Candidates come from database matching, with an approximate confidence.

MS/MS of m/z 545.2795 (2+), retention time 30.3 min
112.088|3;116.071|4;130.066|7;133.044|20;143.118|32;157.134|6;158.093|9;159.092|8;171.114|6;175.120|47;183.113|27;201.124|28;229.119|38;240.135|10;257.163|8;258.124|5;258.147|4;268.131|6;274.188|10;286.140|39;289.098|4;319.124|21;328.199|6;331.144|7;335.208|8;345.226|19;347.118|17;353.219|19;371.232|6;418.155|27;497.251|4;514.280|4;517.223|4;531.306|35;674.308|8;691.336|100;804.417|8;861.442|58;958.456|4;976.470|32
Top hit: LDGIC[+57.0215]WAVR
Confidence in the match: near certain
Lower-ranked matches: none
Chemical formula: C48H76N14O13S
Calculated monoisotopic mass: 1088.5437 Da
Mass error: +0.7 ppm
Matched intensity: 87%
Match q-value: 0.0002
Measured neutral mass: 1088.544 Da
Peak labels:
112.088|3 imm(R-NH3);116.071|4 ?;130.066|7 ?;133.044|20 imm(C(cam));143.118|32 int. GI-CO;157.134|6 ?;158.093|9 y1-NH3+;159.092|8 imm(W);171.114|6 int. GI;175.120|47 y1+;183.113|27 ?;201.124|28 a2+;229.119|38 b2+;240.135|10 ?;257.163|8 y2-NH3+;258.124|5 int. WA;258.147|4 a3+;268.131|6 b3-H2O+;274.188|10 y2+;286.140|39 b3+;289.098|4 ?;319.124|21 int. C[+57.0215]W-CO;328.199|6 y3-NH3+;331.144|7 int. GIC[+57.0215];335.208|8 ?;345.226|19 y3+;347.118|17 int. C[+57.0215]W;353.219|19 ?;371.232|6 ?;418.155|27 int. C[+57.0215]WA;497.251|4 ?;514.280|4 y4-NH3+;517.223|4 int. GIC[+57.0215]W;531.306|35 y4+;674.308|8 y5-NH3+;691.336|100 y5+;804.417|8 y6+;861.442|58 y7+;958.456|4 y8-H2O+;976.470|32 y8+

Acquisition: Proteolytic enzyme: trypsin. Fragment spectra were generated by HCD and measured on Q Exactive.